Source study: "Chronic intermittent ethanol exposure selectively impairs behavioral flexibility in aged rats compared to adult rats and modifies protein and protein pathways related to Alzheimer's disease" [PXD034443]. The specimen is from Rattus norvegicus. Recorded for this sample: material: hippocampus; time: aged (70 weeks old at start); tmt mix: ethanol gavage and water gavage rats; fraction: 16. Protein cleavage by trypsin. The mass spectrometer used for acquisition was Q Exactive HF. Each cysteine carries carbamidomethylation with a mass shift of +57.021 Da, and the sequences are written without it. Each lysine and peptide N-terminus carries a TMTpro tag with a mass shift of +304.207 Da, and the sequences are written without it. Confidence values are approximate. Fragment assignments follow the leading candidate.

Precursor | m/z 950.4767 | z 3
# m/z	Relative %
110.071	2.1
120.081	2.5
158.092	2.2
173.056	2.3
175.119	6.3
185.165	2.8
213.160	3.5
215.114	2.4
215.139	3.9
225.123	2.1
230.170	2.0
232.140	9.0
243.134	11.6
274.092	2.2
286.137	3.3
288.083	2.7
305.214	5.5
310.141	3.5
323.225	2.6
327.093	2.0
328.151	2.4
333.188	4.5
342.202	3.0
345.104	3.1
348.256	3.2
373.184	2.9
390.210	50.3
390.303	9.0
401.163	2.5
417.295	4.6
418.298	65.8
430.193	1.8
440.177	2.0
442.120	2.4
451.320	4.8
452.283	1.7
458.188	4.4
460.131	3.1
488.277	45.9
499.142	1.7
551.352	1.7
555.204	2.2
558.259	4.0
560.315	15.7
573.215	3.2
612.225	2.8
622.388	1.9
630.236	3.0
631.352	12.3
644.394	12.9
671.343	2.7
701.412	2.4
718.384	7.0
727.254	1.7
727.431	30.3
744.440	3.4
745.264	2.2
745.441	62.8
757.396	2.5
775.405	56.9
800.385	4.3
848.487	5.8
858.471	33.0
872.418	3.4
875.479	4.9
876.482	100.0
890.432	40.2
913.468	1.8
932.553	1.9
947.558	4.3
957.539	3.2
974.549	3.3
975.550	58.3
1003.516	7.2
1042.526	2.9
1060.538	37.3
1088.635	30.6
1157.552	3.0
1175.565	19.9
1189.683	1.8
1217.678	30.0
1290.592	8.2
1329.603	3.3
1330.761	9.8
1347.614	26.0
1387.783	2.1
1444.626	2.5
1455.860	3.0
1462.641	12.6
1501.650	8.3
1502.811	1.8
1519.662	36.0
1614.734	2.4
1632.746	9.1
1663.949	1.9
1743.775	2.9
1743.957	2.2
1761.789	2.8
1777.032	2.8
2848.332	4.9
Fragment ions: 175.119 -> y1 +R | 232.140 -> y2 +G | 333.188 -> y3 +T | 390.210 -> y4 +G | 560.315 -> y6 +AV | 631.352 -> y7 +A | 718.384 -> y8 +S | 775.405 -> y9 +G | 890.432 -> y10 +D | 1003.516 -> y11 +L | 1060.538 -> y12 +G | 1175.565 -> y13 +D | 1290.592 -> y14 +D | 1347.614 -> y15 +G | 1462.641 -> y16 +D | 1519.662 -> y17 +G | 1632.746 -> y18 +L | 1761.789 -> y19 +E | 418.298 -> b1 +I | 644.394 -> b3 +PE | 745.441 -> b4 +T | 876.482 -> b5 +M | 975.550 -> b6 +V | 1088.635 -> b7 +L | 1217.678 -> b8 +E | 1330.761 -> b9 +L | 1387.783 -> b10 +G | 1502.811 -> b11 +D | 158.092 -> y1-NH3 | 215.114 -> y2-NH3 | 373.184 -> y4-NH3 | 757.396 -> y9-H2O | 872.418 -> y10-H2O | 1042.526 -> y12-H2O | 1157.552 -> y13-H2O | 1329.603 -> y15-H2O | 1444.626 -> y16-H2O | 1501.650 -> y17-H2O | 1614.734 -> y18-H2O | 1743.775 -> y19-H2O | 727.431 -> b4-H2O | 858.471 -> b5-H2O | 957.539 -> b6-H2O | 390.303 -> a1 | 848.487 -> a5 | 947.558 -> a6 | 1189.683 -> a8 | 173.056 -> GD internal | 185.165 -> VL-CO internal | 213.160 -> VL internal | 215.139 -> LE-CO internal | 225.123 -> LE-H2O internal | 243.134 -> LE internal | 286.137 -> LGD internal | 288.083 -> DGD internal | 310.141 -> PET-H2O internal | 328.151 -> PET internal | 342.202 -> VLE internal | 345.104 -> GDGD internal | 558.259 -> PETMV internal | 671.343 -> PETMVL internal | 305.214 -> cleaved tag
Suggested sequence: IPETMVLELGDGDDGLDGSAAVGTGR (confidence 99%)
Modified residues: only the fixed ones | Theoretical neutral mass: 2848.4085 Da | Error: -0.1 ppm | Bonds covered: 23 of 25 | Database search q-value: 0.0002 | Precursor neutral mass: 2848.408 Da